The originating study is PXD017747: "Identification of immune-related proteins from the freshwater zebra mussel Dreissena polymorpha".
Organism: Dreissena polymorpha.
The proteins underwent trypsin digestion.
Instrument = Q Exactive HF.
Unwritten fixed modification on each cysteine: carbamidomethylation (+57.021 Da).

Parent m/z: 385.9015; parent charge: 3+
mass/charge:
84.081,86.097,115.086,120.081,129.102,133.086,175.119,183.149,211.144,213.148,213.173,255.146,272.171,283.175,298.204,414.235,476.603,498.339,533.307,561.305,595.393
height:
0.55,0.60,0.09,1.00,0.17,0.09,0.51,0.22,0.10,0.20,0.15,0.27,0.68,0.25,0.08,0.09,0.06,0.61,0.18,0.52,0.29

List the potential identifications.
KLDGFPLLPR
ID confidence: 99%
Close rivals: none found

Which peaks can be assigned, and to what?
84.081 [K-NH3 immonium], 86.097 [L/I immonium], 120.081 [F immonium], 175.119 [y1], 183.149 [int PL-CO], 211.144 [int PL], 255.146 [y2-NH3], 272.171 [y2], 298.204 [y5 2+], 414.235 [b4], 498.339 [y4], 533.307 [a5], 561.305 [b5], 595.393 [y5]

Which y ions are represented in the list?
y1, y2, y4 and y5.

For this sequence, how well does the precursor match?
Referenced to the computed m/z of 385.9010, the error is +1.3 ppm.

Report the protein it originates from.
U2A'/phosphoprotein 32 family A C-terminal domain-containing protein (DPMN_081994, A0A9D4BGF6), residues 56 to 65.

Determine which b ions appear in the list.
b4 and b5.